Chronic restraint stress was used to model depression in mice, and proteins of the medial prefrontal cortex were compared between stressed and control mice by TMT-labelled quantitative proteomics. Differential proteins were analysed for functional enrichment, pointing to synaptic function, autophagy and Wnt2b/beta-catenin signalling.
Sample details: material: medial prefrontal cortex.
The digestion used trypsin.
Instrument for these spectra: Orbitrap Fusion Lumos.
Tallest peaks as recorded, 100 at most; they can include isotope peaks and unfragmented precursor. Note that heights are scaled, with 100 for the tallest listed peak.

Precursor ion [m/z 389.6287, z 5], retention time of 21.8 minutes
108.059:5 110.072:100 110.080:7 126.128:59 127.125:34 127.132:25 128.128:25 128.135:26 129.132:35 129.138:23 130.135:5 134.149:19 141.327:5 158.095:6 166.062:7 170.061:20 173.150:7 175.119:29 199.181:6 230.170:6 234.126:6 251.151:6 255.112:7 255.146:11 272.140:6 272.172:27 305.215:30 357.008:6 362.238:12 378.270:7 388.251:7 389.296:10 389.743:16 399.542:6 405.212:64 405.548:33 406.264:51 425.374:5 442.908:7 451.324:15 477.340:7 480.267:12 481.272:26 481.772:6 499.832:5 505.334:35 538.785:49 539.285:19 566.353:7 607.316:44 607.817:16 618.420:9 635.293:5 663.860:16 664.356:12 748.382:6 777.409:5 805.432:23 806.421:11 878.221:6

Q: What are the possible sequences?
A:
1. [TMTpro]-TVILHDRPEVAHPR: very high

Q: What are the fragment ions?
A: 110.072: imm H, 126.128: tag reporter, 127.125: tag reporter, 127.132: tag reporter, 128.128: tag reporter, 128.135: tag reporter, 129.132: tag reporter, 129.138: tag reporter, 130.135: tag reporter, 134.149: tag reporter, 158.095: y1-NH3, 175.119: y1, 251.151: internal-LH, 255.146: y2-NH3, 272.172: y2, 305.215: tag ion, 378.270: a1, 405.212: y10+++, 405.548: y10+++ 13C, 406.264: b1, 442.908: y11+++, 477.340: a2, 480.267: y4, 481.272: y8++, 481.772: y8++ 13C, 505.334: b2, 538.785: y9++, 539.285: y9++ 13C, 607.316: y10++, 607.817: y10++ 13C, 618.420: b3, 663.860: y11++, 664.356: y11++ 13C, 805.432: y7

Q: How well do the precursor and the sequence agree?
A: m/z calculated: 389.6278. Resulting error: +2.3 ppm.